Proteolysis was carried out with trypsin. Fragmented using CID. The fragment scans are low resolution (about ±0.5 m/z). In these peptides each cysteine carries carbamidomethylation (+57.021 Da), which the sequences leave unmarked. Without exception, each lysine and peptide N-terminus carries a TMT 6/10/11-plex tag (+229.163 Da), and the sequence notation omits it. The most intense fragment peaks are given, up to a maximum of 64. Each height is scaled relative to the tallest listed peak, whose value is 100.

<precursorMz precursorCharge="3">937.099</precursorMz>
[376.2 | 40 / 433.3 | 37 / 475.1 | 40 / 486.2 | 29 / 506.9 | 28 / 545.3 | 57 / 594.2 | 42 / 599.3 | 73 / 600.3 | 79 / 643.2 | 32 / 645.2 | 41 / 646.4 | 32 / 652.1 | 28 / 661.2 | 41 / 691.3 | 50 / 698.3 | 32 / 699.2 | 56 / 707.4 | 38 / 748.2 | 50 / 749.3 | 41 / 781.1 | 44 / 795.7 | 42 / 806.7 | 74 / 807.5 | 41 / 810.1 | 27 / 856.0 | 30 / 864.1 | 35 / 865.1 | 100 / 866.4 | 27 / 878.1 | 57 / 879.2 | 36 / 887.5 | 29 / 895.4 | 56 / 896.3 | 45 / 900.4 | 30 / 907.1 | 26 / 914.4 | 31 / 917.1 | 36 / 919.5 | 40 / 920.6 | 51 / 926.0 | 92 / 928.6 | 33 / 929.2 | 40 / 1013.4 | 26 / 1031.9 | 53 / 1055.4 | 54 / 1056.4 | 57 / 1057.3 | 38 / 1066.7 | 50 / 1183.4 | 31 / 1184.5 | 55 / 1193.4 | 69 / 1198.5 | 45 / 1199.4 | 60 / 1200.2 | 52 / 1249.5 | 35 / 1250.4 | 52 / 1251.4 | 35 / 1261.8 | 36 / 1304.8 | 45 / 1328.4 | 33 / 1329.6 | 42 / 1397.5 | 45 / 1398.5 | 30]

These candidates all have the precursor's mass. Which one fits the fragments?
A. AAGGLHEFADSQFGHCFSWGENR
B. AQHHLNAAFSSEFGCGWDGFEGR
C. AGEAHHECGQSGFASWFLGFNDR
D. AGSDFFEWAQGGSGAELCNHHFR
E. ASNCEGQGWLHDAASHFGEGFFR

A - AAGGLHEFADSQFGHCFSWGENR. b and y ions matched to peaks: 21 for A, 4 for B, 1 for C, 3 for D and 4 for E.

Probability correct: 99%
Fragment assignments:
- y4+, 475.1
- y5+, 661.2
- y6+, 748.2
- y7+, 895.4
- y8+, 1055.4
- y10+, 1249.5
- y11++, 699.2
- y13++, 806.7
- y14++, 864.1
- b4+, 486.2
- b5+, 599.3
- b7++, 433.3
- b8++, 506.9
- b10+, 1198.5
- b11++, 643.2
- b12++, 707.4
- b13++, 781.1
- b15++, 878.1